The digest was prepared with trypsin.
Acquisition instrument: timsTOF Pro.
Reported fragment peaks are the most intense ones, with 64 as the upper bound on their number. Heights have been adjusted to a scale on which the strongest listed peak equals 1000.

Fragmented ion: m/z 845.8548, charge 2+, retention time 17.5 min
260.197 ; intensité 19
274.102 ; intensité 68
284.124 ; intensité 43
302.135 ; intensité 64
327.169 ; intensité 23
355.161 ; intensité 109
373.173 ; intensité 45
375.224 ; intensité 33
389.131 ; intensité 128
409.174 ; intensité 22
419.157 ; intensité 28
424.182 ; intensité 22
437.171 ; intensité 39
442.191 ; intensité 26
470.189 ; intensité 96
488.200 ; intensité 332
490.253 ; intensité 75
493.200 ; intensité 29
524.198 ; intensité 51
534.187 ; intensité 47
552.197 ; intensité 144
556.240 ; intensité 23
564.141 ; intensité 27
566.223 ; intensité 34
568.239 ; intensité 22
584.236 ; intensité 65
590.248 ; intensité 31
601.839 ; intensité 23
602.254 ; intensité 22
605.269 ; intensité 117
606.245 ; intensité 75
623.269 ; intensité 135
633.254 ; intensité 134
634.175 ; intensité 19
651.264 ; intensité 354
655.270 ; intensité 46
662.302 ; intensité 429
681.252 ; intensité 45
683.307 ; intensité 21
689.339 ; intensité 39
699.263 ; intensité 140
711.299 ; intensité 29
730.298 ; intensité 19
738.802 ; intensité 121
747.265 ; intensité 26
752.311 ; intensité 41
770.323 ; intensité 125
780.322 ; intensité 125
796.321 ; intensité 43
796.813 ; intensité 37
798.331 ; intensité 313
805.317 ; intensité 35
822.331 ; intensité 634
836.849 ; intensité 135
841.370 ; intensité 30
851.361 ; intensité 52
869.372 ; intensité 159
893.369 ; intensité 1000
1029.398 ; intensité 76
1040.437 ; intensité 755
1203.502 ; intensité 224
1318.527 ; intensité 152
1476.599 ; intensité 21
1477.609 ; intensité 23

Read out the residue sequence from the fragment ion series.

Charge 2+ and m/z 845.8548 put the neutral mass of the precursor at 1689.695 Da.

y series (read from the C-terminus; start 19.018, water plus a proton):
y2 260.197: +241.179 = perhaps K + L/I (order unknown)
y3 375.224: +115.027 = D
y4 490.253: +115.029 = D
y6 662.302: +172.049 = perhaps D + G (order unknown)
y7 822.331: +160.029 = C(+57.02)
y8 893.369: +71.038 = A
y9 1040.437: +147.068 = F
y10 1203.502: +163.065 = Y
y11 1318.527: +115.025 = D
y13 1476.599: +158.072 = perhaps A + S, or G + T (order unknown)
Delta (MH+ - last y): 214.10 = perhaps D + V (order unknown)

In the b series, reading runs from the N-terminus and begins at a proton (1.007):
b(n) 302.135: +301.128 = residues left unassigned
b(n) 373.173: +71.038 = A
b(n) 488.200: +115.027 = D
b(n) 651.264: +163.064 = Y
b(n) 798.331: +147.067 = F
b(n) 869.372: +71.041 = A
b(n) 1029.398: +160.026 = C(+57.02)

b 302.135 plus y 1476.599 differs from the neutral mass plus two protons by 87.02 = S

These singly charged ions give only part of the sequence: (214.10 Da)SADYFAC(cam)(172.049 Da)DD(241.179 Da).

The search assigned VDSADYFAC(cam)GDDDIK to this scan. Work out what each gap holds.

214.10 = VD (calculated 214.095)
172.049 = GD (calculated 172.048)
241.179 = IK (calculated 241.179)
The whole peptide comes to 1689.683 Da, against 1689.695 measured.

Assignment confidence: 99%
Assigned peaks: 260.20 (y2) | 375.22 (y3) | 490.25 (y4) | 662.30 (y6) | 822.33 (y7) | 893.37 (y8) | 1040.44 (y9) | 1203.50 (y10) | 602.25 (y10++) | 1318.53 (y11) | 1476.60 (y13) | 738.80 (y13++) | 796.32 (y14++) | 302.14 (b3) | 373.17 (b4) | 488.20 (b5) | 651.26 (b6) | 798.33 (b7) | 869.37 (b8) | 1029.40 (b9) | 284.12 (b3-H2O) | 355.16 (b4-H2O) | 470.19 (b5-H2O) | 633.25 (b6-H2O) | 780.32 (b7-H2O) | 851.36 (b8-H2O) | 623.27 (a6) | 841.37 (a8) | 836.85 (prec-H2O++) | 274.10 (DSA internal) | 389.13 (DSAD internal) | 1477.61 (y13 M+1)